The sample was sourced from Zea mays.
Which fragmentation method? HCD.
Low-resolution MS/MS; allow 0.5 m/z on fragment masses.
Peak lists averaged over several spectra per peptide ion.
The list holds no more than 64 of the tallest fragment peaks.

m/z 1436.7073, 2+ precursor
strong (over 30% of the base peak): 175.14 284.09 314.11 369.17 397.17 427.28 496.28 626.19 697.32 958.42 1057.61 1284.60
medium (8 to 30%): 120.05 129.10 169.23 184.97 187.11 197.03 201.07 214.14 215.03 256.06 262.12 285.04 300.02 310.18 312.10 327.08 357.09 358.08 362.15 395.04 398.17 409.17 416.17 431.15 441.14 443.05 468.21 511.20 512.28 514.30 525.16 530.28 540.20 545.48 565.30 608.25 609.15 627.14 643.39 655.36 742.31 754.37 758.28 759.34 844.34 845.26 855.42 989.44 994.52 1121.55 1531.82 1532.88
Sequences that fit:
* SPVIVFDDADLDMAVNLVNFATYTNK 0.99
PTMs: none | Chemical formula: C129H198N30O42S | Calculated monoisotopic mass: 2871.4001 Da | Matched intensity: 47%
Marked peaks: immonium F (120.05); y1-H2O (129.10); b2 (184.97); a3 (256.06); b3 (284.09); y3 (362.15); a4 (369.17); b4 (397.17); b4 isotope (398.17); a5 (468.21); b5 (496.28); y4 (525.16); y5-H2O (608.25); y5 (626.19); y5 isotope (627.14); b6 (643.39); y6 (697.32); b7 (758.28); y7 (844.34); b8-H2O (855.42); y8 (958.42); y9 (1057.61); y11 (1284.60)